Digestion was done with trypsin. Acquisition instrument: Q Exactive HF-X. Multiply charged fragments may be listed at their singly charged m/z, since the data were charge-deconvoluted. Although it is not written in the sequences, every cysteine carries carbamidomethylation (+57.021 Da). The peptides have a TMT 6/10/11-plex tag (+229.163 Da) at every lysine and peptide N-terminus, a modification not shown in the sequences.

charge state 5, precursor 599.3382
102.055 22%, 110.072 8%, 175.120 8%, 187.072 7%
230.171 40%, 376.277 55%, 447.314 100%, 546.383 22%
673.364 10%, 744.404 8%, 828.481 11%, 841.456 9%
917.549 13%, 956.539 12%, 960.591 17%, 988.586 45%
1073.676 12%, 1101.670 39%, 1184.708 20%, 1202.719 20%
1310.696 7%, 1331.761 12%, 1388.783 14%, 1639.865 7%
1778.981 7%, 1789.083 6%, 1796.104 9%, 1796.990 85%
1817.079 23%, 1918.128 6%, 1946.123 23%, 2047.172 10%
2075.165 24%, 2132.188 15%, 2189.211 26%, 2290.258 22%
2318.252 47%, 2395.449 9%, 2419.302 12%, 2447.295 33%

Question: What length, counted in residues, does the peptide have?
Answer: Residue count: 21.

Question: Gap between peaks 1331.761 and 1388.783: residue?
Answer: It works out to 57.022, which fits glycine (G) (residue mass 57.021).

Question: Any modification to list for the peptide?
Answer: The answer is no.

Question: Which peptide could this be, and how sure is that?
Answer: GKEGSALTEGAKEEGGEEVAK 99%

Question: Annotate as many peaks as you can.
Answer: Imm-E (102.06); int(EG) (187.07); whole tag (230.17); y1 (376.28); y2 (447.31); y3 (546.38); b5 (917.55); a6 (960.59); b6 (988.59); a7 (1073.68); b7 (1101.67); b8-H2O (1184.71); b8 (1202.72); b9 (1331.76); b10 (1388.78); a12 (1789.08); b12 (1817.08); a13 (1918.13); b13 (1946.12); a14 (2047.17); b14 (2075.17); b15 (2132.19); b16 (2189.21); a17 (2290.26); b17 (2318.25); a18 (2419.30); b18 (2447.30)

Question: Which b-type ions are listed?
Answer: b5, b6, b7, b8, b9, b10, b12, b13, b14, b15, b16, b17 and b18.

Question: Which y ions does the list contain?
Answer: y1, y2 and y3.